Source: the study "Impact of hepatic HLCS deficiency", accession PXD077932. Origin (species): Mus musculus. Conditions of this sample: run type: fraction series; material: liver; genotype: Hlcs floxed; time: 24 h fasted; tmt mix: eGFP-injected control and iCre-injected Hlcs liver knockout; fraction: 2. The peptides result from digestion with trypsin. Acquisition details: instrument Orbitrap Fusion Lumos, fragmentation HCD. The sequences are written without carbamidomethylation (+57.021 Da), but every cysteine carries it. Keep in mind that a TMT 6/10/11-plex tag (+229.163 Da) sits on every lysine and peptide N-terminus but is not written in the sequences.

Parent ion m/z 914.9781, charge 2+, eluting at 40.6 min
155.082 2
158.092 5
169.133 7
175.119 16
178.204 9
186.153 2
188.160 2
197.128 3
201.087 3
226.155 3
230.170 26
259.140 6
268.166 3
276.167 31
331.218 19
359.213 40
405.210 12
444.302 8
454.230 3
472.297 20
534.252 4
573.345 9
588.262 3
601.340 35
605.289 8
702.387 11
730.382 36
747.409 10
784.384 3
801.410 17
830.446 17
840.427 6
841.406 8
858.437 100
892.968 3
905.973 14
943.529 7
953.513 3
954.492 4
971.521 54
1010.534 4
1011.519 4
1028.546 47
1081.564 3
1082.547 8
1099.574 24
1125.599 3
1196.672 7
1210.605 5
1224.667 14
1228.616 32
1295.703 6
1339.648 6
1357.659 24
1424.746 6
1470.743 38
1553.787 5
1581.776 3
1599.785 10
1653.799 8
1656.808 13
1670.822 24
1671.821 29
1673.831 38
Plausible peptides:
#1 ELEEQLGPVAEETR, probability 99%
Mods: only the fixed ones; Elemental formula: C75[13C]4H130N19[15N]O29; Monoisotopic mass: 1827.9417 Da; Precursor error: -0.0 ppm; Matched intensity: 82%; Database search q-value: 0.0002; From protein: Apolipoprotein E (Apoe, P08226); Precursor neutral mass: 1827.942 Da
Matched peaks: 175.119 -> y1 +R, 276.167 -> y2 +T, 405.210 -> y3 +E, 534.252 -> y4 +E, 605.289 -> y5 +A, 801.410 -> y7 +PV, 1099.574 -> y10 +QLG, 1228.616 -> y11 +E, 1357.659 -> y12 +E, 1470.743 -> y13 +L, 359.213 -> b1 +E, 472.297 -> b2 +L, 601.340 -> b3 +E, 730.382 -> b4 +E, 858.437 -> b5 +Q, 971.521 -> b6 +L, 1028.546 -> b7 +G, 1125.599 -> b8 +P, 1224.667 -> b9 +V, 1295.703 -> b10 +A, 1424.746 -> b11 +E, 1553.787 -> b12 +E, 158.092 -> y1-17, 259.140 -> y2-17, 588.262 -> y5-17, 784.384 -> y7-17, 1081.564 -> y10-18, 1082.547 -> y10-17, 1210.605 -> y11-18, 1339.648 -> y12-18, 840.427 -> b5-18, 953.513 -> b6-18, 954.492 -> b6-17, 1010.534 -> b7-18, 1011.519 -> b7-17, 331.218 -> a1, 444.302 -> a2, 573.345 -> a3, 702.387 -> a4, 830.446 -> a5, 943.529 -> a6, 1196.672 -> a9, 905.973 -> precursor-18^2+, 155.082 -> internal-GP, 169.133 -> internal-PV-28, 197.128 -> internal-PV, 201.087 -> internal-AE, 268.166 -> internal-LGP, 230.170 -> intact tag